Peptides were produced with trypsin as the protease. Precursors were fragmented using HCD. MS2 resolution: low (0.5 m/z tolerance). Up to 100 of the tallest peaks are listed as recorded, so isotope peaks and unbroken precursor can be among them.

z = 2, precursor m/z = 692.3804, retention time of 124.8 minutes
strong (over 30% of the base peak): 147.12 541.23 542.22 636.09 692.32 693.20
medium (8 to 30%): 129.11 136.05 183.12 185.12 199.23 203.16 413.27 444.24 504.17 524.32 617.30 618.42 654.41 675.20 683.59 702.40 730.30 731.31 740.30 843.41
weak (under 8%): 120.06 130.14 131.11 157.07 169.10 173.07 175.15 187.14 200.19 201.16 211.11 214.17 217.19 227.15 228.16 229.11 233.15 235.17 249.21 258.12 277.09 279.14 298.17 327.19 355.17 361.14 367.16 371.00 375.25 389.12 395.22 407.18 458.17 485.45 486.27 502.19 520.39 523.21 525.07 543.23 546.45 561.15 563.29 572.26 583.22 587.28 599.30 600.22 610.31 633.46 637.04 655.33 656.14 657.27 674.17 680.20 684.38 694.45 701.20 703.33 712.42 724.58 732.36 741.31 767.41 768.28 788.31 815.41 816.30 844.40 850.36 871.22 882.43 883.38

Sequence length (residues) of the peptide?
13 residues.

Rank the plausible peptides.
LPSGFDLIPPAEK
Probability correct: 0.99

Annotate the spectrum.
[(120.06, "immonium F"), (129.11, "y1-18"), (147.12, "y1"), (183.12, "a2"), (211.11, "b2"), (258.12, "y2-18"), (298.17, "b3"), (327.19, "a4"), (355.17, "b4"), (444.24, "y4"), (502.19, "b5"), (541.23, "y5"), (542.22, "y5 13C"), (599.30, "b6-18"), (617.30, "b6"), (636.09, "y12^2"), (654.41, "y6"), (655.33, "y6 13C"), (683.59, "prec-18^2"), (702.40, "a7"), (712.42, "b7-18"), (730.30, "b7"), (767.41, "y7"), (843.41, "b8"), (844.40, "b8 13C"), (882.43, "y8")]

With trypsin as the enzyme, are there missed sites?
There are none.

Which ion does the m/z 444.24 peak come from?
m/z 444.24 represents y4, namely the last 4 residues (PAEK), charge 1+.

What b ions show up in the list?
b2, b3, b4, b5, b6, b7 and b8.